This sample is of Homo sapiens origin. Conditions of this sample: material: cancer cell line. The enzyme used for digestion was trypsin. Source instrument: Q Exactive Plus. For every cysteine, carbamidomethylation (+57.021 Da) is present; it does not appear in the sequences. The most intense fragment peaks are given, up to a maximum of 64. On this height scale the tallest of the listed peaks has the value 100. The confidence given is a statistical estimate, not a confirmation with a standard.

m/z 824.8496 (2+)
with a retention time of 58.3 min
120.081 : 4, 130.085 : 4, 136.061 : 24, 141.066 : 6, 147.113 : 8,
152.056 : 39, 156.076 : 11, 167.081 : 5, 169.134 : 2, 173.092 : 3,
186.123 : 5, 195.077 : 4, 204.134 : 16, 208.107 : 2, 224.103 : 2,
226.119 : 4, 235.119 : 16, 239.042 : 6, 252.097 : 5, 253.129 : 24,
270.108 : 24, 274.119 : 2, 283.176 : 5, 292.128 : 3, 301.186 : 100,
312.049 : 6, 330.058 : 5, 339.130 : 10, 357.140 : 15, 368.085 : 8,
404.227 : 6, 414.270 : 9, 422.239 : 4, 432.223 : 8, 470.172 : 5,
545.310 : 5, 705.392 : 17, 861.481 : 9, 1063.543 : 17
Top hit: S(ph)AESMSDGVGSFLPGK (99%)
Modified residues: phosphorylation on S1
Molecular formula: C66H106N17O28PS
Error: -0.3 ppm
Backbone bonds with an ion: 9 of 15
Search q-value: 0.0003
Species: Homo sapiens
Measured neutral mass: 1647.685 Da
Stretches of unproven order: S1-A2, S4-M5, S6-D7, G8-V9, G10-F12
Peak assignments: 301.186 y3, 270.108 b3-H3PO4, 705.392 y7, 1063.543 y11, 204.134 y2, 357.140 b4-H3PO4, 414.270 y4, 861.481 y9, 147.113 y1, 368.085 b3, 239.042 b2, 141.066 b2-H3PO4, 283.176 y3-H2O, 186.123 y2-H2O, 120.081 immonium F, 130.085 y1-NH3, 422.239 y9-H2O²⁺, 292.128 internal GSF, 274.119 internal GSF-H2O